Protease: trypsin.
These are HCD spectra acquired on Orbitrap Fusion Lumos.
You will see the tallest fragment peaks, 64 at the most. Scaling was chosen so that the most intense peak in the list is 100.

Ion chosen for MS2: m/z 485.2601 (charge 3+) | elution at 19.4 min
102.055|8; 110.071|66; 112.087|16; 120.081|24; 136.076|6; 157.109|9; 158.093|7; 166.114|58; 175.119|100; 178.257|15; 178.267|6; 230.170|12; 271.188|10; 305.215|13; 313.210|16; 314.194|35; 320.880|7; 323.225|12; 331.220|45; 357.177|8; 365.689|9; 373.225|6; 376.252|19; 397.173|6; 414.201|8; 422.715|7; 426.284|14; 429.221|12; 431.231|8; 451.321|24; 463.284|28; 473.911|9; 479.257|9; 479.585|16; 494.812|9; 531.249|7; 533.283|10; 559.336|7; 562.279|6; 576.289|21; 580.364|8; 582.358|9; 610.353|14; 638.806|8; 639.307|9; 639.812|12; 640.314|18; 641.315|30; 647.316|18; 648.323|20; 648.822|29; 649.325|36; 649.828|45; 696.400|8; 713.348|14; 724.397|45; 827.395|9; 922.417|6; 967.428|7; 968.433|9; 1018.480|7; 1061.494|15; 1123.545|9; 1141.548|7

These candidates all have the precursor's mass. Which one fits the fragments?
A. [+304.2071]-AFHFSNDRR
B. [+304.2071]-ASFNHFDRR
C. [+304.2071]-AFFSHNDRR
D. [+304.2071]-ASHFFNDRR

Choose B, [+304.2071]-ASFNHFDRR.

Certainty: almost certain, 99%
Peaks accounted for:
ion	m/z
y1	175.119
y2	331.220
y2^2+	166.114
y5^2+	365.689
y6^2+	422.715
b1	376.252
b2	463.284
b3	610.353
b4	724.397
b5^2+	431.231
b7	1123.545
b7^2+	562.279
y1-18	157.109
y1-17	158.093
y2-18	313.210
y2-17	314.194
y3-17	429.221
y4-17	576.289
y5-17	713.348
y5-17^2+	357.177
y6-17	827.395
y6-17^2+	414.201
y8-17	1061.494
y8-17^2+	531.249
a3	582.358
a4	696.400
prec-18^3+	479.257
prec-17^3+	479.585
imm. H	110.071
imm. R-17	112.087
imm. F	120.081
tag ion	305.215